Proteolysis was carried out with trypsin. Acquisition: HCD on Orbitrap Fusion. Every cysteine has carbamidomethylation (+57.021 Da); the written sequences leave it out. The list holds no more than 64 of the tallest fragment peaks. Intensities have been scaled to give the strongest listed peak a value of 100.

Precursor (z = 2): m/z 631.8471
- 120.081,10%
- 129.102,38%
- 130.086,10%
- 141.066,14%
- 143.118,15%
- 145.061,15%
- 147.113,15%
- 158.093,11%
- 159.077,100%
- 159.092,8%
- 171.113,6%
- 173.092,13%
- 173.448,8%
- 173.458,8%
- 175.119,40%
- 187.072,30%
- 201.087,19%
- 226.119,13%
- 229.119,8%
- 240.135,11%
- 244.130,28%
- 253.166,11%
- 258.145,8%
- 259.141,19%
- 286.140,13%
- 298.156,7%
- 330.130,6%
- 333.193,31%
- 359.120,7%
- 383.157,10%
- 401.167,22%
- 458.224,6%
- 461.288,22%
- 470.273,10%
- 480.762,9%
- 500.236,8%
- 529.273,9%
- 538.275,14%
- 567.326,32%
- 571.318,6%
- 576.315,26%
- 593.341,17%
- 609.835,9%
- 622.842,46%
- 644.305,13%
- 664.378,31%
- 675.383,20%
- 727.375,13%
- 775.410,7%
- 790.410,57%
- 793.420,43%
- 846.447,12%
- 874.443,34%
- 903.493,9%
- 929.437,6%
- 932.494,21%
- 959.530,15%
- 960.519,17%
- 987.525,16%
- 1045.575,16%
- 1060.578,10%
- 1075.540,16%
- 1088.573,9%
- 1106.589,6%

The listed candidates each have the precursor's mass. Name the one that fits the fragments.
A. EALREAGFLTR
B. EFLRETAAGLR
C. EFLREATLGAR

It's A: EALREAGFLTR. Tally of matched b and y ions: 11 for A, 3 for B and 5 for C.

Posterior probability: 0.99
Labelled peaks: Imm-F = 120.08, y1-NH3 = 158.09, a2 = 173.09, y1 = 175.12, b2 = 201.09, y2-NH3 = 259.14, b4 = 470.27, y10^2 = 567.33, y5-NH3 = 576.32, y5 = 593.34, parent-H2O^2 = 622.84, y6 = 664.38, b7 = 727.38, y7-H2O = 775.41, y7 = 793.42, a8 = 846.45, b8 = 874.44, y8-NH3 = 932.49, a9 = 959.53, b9 = 987.53, y9-NH3 = 1045.58, a10 = 1060.58, b10 = 1088.57